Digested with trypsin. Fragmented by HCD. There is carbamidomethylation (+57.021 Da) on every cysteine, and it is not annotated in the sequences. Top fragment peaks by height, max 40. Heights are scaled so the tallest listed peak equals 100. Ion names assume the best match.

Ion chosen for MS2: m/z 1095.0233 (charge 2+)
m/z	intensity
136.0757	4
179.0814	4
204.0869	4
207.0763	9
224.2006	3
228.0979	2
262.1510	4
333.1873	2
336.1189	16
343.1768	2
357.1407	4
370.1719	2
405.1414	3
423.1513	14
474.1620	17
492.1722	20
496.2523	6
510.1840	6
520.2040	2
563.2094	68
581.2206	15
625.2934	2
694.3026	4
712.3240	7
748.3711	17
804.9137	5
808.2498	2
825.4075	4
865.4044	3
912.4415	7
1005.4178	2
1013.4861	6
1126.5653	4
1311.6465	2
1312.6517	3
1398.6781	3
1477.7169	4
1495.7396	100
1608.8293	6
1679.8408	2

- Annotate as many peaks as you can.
  262.1510,y2 +SR
333.1873,y3 +A
496.2523,y4 +Y
625.2934,y5 +E
712.3240,y6 +S
825.4075,y7 +L
912.4415,y8 +S
1013.4861,y9 +T
1126.5653,y10 +L
1311.6465,y12 +GQ
1398.6781,y13 +S
1495.7396,y14 +P
748.3711,y14++
1608.8293,y15 +L
804.9137,y15++
1679.8408,y16 +A
207.0763,b1 +[Carbamyl]-Y
336.1189,b2 +E
423.1513,b3 +S
510.1840,b4 +S
581.2206,b5 +A
694.3026,b6 +L
1477.7169,b14
405.1414,b3-H2O
492.1722,b4-H2O
563.2094,b5-H2O
179.0814,a1
370.1719,PSGQ internal
136.0757,imm Y

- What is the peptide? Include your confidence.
  [Carbamyl]-YESSALPSGQLTSLSEYASR - almost certain